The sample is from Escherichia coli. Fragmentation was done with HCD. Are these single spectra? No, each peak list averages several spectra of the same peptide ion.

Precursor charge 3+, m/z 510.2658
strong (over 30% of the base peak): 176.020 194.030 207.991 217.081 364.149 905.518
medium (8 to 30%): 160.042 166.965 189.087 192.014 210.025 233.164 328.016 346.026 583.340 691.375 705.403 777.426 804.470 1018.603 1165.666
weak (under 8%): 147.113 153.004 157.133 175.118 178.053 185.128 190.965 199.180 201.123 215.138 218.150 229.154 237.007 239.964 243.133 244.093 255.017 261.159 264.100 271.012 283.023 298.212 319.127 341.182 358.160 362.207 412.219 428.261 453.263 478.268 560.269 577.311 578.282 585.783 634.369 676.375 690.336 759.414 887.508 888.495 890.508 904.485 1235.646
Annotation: y1 147.113, y2 218.150, y4 478.268, y5 634.369, y6 705.403, y7 804.470, y8 905.518, y8++ 453.263, y9 1018.603, y10 1165.666, y10++ 583.340, y12++ 691.375, y2-NH3 201.123, y8-H2O 887.508, y8-NH3 888.495, b5-CH4SO 560.269, int(FIT) 362.207, int(SEF) 364.149, int(TVAR) 428.261
ID: M[Oxidation]SEFITVARPYAK, probability 99%
PTMs: oxidation on M1
Formula: C69H109N17O20S
Calculated mass: 1527.7756 Da
Explained intensity: 36%
Backbone bonds with an ion: 10 of 12
Order not fixed by the main ion series: S2-E3, P10-Y11